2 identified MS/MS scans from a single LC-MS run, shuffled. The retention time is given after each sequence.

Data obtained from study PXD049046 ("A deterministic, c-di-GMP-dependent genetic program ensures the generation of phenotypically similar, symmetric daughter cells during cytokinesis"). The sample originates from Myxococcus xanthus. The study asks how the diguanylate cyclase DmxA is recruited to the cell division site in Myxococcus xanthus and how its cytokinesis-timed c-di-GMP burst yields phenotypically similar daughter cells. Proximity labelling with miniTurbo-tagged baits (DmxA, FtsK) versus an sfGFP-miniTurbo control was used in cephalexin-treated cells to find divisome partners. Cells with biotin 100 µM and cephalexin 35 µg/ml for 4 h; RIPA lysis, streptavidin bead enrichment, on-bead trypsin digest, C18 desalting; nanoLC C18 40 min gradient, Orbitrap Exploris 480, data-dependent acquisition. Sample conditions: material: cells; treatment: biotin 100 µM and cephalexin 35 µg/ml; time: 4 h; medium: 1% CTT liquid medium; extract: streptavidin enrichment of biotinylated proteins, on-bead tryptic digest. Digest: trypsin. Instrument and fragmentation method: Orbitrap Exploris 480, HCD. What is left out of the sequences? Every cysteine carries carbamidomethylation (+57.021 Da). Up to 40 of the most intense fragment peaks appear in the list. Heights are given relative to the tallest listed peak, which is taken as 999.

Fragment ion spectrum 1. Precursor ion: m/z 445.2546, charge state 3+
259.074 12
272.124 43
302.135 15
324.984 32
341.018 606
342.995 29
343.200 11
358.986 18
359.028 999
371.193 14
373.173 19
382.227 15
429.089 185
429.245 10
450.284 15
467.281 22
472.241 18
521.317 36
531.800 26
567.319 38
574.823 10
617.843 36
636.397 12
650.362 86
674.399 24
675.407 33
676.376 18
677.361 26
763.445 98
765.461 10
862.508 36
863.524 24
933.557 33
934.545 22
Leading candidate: VTAEAVIEAFRK, 0.99
Peak annotations:
763.45,y6
650.36,y5
567.32,y10²⁺
617.84,y11²⁺
521.32,y4
862.51,y7
933.56,y8
531.80,y9²⁺
467.28,y8²⁺
472.24,b5
450.28,y3
382.23,y6²⁺
Elution time: 27.9 minutes

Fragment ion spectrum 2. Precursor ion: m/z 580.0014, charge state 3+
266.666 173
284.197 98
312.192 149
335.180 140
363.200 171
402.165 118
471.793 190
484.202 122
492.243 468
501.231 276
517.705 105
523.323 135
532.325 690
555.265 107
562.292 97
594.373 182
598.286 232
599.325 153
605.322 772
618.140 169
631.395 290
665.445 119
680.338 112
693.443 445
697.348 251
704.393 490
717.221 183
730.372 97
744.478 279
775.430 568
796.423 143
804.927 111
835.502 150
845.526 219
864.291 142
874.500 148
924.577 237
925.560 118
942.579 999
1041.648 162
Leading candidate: VSEANPVVPTLVPLFR, 0.99
Peak annotations:
942.58,y8
532.33,y4
631.40,y5
744.48,y6
501.23,b5
697.35,b7
924.58,y8-H2O
598.29,b6
845.53,y7
471.79,y8²⁺
266.67,y4²⁺
1041.65,y9
312.19,internal-PTL
796.42,b8
484.20,b5-NH3
925.56,y8-NH3
402.17,internal-SEAN
Elution time: 36.7 minutes